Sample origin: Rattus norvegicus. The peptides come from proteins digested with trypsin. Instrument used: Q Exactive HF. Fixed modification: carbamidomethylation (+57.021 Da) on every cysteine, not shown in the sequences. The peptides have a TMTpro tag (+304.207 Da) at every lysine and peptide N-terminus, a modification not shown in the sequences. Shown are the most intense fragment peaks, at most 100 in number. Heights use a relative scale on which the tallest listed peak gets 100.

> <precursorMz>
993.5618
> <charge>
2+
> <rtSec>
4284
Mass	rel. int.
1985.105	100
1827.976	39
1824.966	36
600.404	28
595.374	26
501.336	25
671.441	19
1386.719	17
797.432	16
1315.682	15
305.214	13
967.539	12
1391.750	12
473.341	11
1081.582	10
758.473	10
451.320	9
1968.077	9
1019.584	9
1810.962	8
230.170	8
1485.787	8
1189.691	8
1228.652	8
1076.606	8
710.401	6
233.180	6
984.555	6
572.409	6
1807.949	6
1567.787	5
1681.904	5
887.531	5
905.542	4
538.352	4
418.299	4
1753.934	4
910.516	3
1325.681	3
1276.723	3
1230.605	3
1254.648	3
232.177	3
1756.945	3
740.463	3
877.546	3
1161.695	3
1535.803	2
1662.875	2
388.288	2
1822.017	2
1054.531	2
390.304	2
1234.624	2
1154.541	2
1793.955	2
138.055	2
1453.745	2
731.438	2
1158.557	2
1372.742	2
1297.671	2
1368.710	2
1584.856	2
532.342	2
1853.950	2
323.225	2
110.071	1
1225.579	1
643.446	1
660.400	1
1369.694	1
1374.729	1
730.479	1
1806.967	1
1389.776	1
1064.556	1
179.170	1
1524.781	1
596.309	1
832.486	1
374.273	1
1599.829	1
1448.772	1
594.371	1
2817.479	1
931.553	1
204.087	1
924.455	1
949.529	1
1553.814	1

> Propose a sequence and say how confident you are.
1. PVVASFNGLSDGSK [high]

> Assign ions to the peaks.
| m/z | ion |
|---|---|
| 305.21 | intact tag |
| 374.27 | a1 |
| 451.32 | y1 |
| 473.34 | a2 |
| 501.34 | b2 |
| 538.35 | y2 |
| 572.41 | a3 |
| 595.37 | y3 |
| 600.40 | b3 |
| 643.45 | a4 |
| 671.44 | b4 |
| 710.40 | y4 |
| 730.48 | a5 |
| 740.46 | b5-H2O |
| 758.47 | b5 |
| 797.43 | y5 |
| 877.55 | a6 |
| 887.53 | b6-H2O |
| 905.54 | b6 |
| 910.52 | y6 |
| 949.53 | y7-H2O |
| 967.54 | y7 |
| 984.56 | precursor-H2O 2+ |
| 1019.58 | b7 |
| 1064.56 | y8-NH3 |
| 1076.61 | b8 |
| 1081.58 | y8 |
| 1161.70 | a9 |
| 1189.69 | b9 |
| 1228.65 | y9 |
| 1276.72 | b10 |
| 1297.67 | y10-H2O |
| 1315.68 | y10 |
| 1368.71 | y11-H2O |
| 1369.69 | y11-NH3 |
| 1374.73 | b11-NH3 |
| 1386.72 | y11 |
| 1391.75 | b11 |
| 1448.77 | b12 |
| 1485.79 | y12 |
| 1535.80 | b13 |
| 1584.86 | y13 |

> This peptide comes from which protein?
Microtubule-associated protein 1B (Map1b, P15205), residues 1171 to 1184.